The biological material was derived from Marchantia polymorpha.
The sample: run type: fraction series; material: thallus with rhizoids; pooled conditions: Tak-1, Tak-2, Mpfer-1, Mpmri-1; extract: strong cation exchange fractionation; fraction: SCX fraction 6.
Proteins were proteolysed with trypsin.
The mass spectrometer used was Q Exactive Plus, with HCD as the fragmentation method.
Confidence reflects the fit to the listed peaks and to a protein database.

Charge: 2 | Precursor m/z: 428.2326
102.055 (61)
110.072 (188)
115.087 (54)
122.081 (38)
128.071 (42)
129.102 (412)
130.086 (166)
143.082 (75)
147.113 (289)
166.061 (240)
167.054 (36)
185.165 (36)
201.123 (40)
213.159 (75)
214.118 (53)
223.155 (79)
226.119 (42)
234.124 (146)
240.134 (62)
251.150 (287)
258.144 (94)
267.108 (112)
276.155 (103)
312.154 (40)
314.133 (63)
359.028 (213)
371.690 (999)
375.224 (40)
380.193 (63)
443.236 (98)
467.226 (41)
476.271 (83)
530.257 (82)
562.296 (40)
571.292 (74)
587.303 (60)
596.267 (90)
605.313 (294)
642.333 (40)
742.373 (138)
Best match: IHETVEK [99%]
Molecular formula: C37H62N10O13 | Calculated mass: 854.4498 Da | Share of listed intensity explained: 69% | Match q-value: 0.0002 | Protein's organism: Marchantia polymorpha
Fragment annotation:
102.055 (61) E immonium
110.072 (188) H immonium
115.087 (54) ?
122.081 (38) ?
128.071 (42) ?
129.102 (412) y1-H2O
130.086 (166) y1-NH3
143.082 (75) ?
147.113 (289) y1
166.061 (240) ?
167.054 (36) ?
185.165 (36) ?
201.123 (40) TV internal
213.159 (75) ?
214.118 (53) ?
223.155 (79) a2
226.119 (42) ?
234.124 (146) ?
240.134 (62) ?
251.150 (287) b2
258.144 (94) y2-H2O
267.108 (112) HE internal
276.155 (103) y2
312.154 (40) ?
314.133 (63) ?
359.028 (213) ?
371.690 (999) y6^2
375.224 (40) y3
380.193 (63) b3
443.236 (98) ?
467.226 (41) HETV internal
476.271 (83) y4
530.257 (82) ?
562.296 (40) b5-H2O
571.292 (74) ?
587.303 (60) y5-H2O
596.267 (90) ?
605.313 (294) y5
642.333 (40) ?
742.373 (138) y6